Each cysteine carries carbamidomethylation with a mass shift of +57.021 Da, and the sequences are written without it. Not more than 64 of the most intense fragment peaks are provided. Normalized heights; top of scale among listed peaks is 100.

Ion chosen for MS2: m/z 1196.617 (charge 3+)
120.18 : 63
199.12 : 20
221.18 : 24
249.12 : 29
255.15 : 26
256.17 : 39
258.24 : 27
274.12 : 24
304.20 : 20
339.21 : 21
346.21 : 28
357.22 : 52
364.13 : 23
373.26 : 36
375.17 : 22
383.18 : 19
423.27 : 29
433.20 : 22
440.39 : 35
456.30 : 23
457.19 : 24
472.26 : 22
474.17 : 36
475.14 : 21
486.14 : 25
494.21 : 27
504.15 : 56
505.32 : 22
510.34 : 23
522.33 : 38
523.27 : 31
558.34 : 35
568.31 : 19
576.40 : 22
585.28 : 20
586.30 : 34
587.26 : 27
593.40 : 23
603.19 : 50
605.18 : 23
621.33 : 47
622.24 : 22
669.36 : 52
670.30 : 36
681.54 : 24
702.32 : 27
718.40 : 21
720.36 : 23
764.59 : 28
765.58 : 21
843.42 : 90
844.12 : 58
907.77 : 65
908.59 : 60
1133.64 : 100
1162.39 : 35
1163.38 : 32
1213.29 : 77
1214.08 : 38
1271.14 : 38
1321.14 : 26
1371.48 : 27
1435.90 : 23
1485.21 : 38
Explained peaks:
440.39: y4
764.59: y7 +QPV
907.77: y16 2+
1162.39: y21 2+
249.12: b2 +FT
364.13: b3 +N[Deamidated]
522.33: b5 +SA
621.33: b6 +V
720.36: b7 +V
255.15: y2-NH3
346.21: b3-H2O
433.20: b4-H2O
702.32: b7-H2O
221.18: a2
593.40: a6
423.27: y4-NH3 or a4
120.18: imm(F)
622.24: b6 iso1
Rank 1: FTN[Deamidated]SAVVETVDTPVVVDEPRPVENVEQPVPAPR
Match probability: 0.35
Precursor neutral mass: 3586.829 Da

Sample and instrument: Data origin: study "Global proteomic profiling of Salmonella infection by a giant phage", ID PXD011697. The biological source of the sample is Salmonella phage SPN3US. Conditions of this sample: material: cells; medium: M9CA medium with glucose. The sample was digested using trypsin. The instrument used was Orbitrap Fusion Lumos. MS2 resolution: low (0.5 m/z tolerance).